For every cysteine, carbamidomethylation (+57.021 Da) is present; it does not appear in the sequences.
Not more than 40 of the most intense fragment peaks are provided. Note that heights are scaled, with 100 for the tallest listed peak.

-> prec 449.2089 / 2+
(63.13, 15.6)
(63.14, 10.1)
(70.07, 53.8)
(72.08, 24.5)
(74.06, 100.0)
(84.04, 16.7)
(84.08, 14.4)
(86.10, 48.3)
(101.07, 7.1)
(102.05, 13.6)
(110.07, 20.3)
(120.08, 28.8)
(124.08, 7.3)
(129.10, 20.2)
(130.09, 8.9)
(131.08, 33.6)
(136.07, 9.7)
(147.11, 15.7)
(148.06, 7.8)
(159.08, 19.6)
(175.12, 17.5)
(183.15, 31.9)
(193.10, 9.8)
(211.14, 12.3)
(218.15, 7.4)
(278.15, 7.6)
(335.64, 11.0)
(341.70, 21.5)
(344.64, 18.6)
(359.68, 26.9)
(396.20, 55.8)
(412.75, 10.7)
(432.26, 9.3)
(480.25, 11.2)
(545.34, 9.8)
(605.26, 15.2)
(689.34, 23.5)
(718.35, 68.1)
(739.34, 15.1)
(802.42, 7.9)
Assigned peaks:
m/z 131.08: a_2
m/z 120.08: F immonium
m/z 129.10: y_1-H2O
m/z 159.08: b_2
m/z 84.04: E-H2O immonium
m/z 147.11: y_1
m/z 739.34: y_6
m/z 84.08: K-NH3 immonium
m/z 102.05: E immonium
m/z 130.09: y_1-NH3
m/z 278.15: y_2
Peptide candidates:
- SAANFEMK, probability 90%
Formula: C38H60N10O13S
Share of listed intensity explained: 22%
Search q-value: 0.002
Residues whose order the peaks leave open: S1-A2, A3-E6

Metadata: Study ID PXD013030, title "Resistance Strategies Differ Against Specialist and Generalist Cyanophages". Sample conditions: organism: Synechococcus; treatment: cyanophage infection. The proteins were cleaved with trypsin. The peptide ions were fragmented by HCD; the mass spectrometer was Q Exactive.